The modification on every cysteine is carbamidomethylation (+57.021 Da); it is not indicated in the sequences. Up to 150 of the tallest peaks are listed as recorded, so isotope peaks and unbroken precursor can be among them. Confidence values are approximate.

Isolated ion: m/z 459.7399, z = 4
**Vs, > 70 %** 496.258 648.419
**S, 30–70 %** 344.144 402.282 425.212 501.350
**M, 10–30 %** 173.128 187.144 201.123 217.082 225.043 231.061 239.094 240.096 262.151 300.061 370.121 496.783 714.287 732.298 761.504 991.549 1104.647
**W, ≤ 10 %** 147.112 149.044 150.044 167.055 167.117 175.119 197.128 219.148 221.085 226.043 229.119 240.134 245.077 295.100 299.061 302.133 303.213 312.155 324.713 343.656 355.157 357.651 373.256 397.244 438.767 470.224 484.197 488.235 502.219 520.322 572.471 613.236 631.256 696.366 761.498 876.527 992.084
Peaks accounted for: y1 +K (147.112), y2 +R (303.213), y3 +V (402.282), y4 +V (501.350), y5 +F (648.419), y5(2+) (324.713), y6 +L (761.504), y7 +D (876.527), y7(2+) (438.767), y8 +D (991.549), y9 +I (1104.647), b2 +DE (245.077), b4 +KE (502.219), b5 +E (631.256), b6 +T (732.298), b3-18 (355.157), b4-18 (484.197), b5-18 (613.236), b6-18 (714.287), b6-18(2+) (357.651), a2 (217.082), internal ID-28 (201.123), internal ID (229.119), internal DD (231.061), internal IDD (344.144), internal KEET (488.235)
Peptide matches:
1. DEKEETIDDLFVVRK: very strong, 99%
PTMs: none
Precursor mass error: -0.4 ppm
Share of listed intensity explained: 51%
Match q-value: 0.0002
Precursor neutral mass: 1834.930 Da

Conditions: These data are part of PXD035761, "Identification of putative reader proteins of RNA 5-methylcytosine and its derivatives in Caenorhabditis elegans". Sample organism: Caenorhabditis elegans. Experimental condition: material: whole worm lysate, RNA bait pulldown; time: gravid adult; medium: NGM plates with E. coli HB101. The peptides result from digestion with trypsin. Instrument used: Q Exactive. Fragment m/z values are singly charged equivalents where a charge could be assigned, and as recorded otherwise.